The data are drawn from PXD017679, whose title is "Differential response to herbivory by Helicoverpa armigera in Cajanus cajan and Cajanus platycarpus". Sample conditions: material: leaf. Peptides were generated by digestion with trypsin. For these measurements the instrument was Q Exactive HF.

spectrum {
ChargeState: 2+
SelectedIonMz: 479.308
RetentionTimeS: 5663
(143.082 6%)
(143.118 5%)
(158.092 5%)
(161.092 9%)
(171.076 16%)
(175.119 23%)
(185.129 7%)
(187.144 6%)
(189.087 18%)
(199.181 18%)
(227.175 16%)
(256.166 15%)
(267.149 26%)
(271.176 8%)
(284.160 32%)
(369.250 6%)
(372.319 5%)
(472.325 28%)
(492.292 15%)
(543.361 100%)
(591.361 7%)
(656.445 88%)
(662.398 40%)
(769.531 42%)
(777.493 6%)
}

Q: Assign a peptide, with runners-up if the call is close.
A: STLLAAILR
Reliability: confident, 99%

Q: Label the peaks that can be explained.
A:
ion	m/z
int. AA	143.082
y1-NH3	158.092
a2	161.092
b2-H2O	171.076
y1	175.119
int. LA	185.129
b2	189.087
int. LL-CO	199.181
int. LL	227.175
int. LAA	256.166
y2-NH3	271.176
b3-H2O	284.160
int. LLAA	369.250
y4	472.325
y5	543.361
y6	656.445
y7	769.531

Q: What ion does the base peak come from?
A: The ion at m/z 543.361 is y5, corresponding to the last 5 residues (AAILR), charge 1+.

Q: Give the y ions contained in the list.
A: y1, y4, y5, y6 and y7.